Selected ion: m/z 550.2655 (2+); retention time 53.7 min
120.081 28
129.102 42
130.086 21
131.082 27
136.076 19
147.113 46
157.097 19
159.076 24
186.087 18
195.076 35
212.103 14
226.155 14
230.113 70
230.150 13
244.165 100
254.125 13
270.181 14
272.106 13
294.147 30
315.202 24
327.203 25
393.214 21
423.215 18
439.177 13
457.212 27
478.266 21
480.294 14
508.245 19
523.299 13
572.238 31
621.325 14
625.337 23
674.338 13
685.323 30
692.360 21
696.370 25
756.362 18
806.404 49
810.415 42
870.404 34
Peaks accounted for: Imm-F = 120.081, y1-18 = 129.102, y1-17 = 130.086, a2 = 131.082, Imm-Y = 136.076, y1 = 147.113, b2 = 159.076, y2-18 = 226.155, y2 = 244.165, b3-18 = 272.106, y3 = 315.202, y4 = 478.266, y5 = 625.337, y6 = 696.370, y7 = 810.415
Proposed peptides:
  GTMNAFYAPK 0.99
PTMs: none; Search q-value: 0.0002

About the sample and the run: The proteins underwent trypsin digestion. The spectra come from Orbitrap Exploris 480, and fragmentation was by HCD.